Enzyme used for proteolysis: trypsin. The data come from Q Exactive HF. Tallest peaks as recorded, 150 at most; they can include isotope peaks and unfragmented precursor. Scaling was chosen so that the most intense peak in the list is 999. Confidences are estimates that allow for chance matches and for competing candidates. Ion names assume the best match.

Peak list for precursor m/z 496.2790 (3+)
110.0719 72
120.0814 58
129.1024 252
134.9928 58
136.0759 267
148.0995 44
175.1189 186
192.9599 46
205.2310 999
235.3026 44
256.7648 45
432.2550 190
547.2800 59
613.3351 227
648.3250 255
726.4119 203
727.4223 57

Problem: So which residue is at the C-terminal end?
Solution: R, that is, arginine.

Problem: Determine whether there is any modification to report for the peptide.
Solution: No reportable modification.

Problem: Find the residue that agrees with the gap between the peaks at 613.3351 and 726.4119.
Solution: The step is 113.0768; leucine or isoleucine (L/I) has residue mass 113.0841 and matches it.

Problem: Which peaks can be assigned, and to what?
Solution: 175.12 [y1], 432.26 [y4], 547.28 [y5], 648.33 [y6], 613.34 [b5], 726.41 [b6]

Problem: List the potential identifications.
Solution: LRDVELITDTGVR (confidence 99%)

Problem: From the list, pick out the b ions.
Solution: b5 and b6.